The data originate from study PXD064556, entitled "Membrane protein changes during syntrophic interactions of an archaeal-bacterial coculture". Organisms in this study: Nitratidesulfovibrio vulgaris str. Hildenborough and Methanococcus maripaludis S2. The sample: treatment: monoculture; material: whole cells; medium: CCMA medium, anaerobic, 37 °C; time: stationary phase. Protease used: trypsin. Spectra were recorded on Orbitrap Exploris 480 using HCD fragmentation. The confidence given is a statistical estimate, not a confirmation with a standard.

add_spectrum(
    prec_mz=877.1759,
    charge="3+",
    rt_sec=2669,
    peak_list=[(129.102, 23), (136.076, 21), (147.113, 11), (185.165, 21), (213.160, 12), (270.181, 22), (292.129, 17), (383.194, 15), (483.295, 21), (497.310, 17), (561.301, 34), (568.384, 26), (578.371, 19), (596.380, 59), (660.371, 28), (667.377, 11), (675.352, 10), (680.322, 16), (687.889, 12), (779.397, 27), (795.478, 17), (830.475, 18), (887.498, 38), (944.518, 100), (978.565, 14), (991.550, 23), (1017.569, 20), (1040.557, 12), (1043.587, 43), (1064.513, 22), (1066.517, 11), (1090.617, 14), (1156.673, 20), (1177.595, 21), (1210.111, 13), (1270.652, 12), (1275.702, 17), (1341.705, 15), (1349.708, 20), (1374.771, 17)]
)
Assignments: 129.102 [a2]; 147.113 [y1]; 270.181 [b3]; 383.194 [int. PGVE]; 497.310 [b6]; 561.301 [y6]; 568.384 [a7]; 578.371 [b7-H2O]; 596.380 [b7]; 660.371 [y7]; 830.475 [y9]; 887.498 [y10]; 944.518 [y11]; 978.565 [b11]; 1017.569 [y22^2]; 1043.587 [y12]; 1156.673 [y13]; 1275.702 [b14]; 1374.771 [b15]
Possible identities:
  GVLLGGVPGVEPAEVVIVGGGIVGTNAAK, 99%
Modifications: none
Matched intensity: 61%
Bond coverage: 14 of 28
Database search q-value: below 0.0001
Protein match: Alanine dehydrogenase (ald, Q6LX40)
Location: 157-185
Likely also present: LVDYMDKGAAIIATEMNPFKLYK (3+), giving 213.160 [b2]; 795.478 [y6]; 1040.557 [y8]; 1064.513 [b10]; 1177.595 [b11]; 1270.652 [y10]